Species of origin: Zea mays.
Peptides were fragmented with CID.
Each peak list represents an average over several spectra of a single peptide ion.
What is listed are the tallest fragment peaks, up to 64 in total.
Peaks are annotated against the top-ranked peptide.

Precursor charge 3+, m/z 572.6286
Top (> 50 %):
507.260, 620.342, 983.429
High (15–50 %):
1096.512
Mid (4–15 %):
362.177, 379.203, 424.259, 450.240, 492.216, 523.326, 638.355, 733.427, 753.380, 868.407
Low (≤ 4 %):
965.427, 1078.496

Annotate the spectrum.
[(379.203, "y_3 +FGR"), (450.240, "y_4 +A"), (507.260, "y_5 +G"), (620.342, "y_6 +L"), (733.427, "y_7 +L"), (1078.496, "y_10 +DDD"), (424.259, "b_4"), (523.326, "b_5 +V"), (638.355, "b_6 +D"), (753.380, "b_7 +D"), (868.407, "b_8 +D"), (983.429, "b_9 +D"), (492.216, "b_9^2+"), (1096.512, "b_10 +L"), (362.177, "y_3-17"), (965.427, "b_9-18")]

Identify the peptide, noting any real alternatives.
1) RPVAVDDDDLLGAFGR, probability 0.99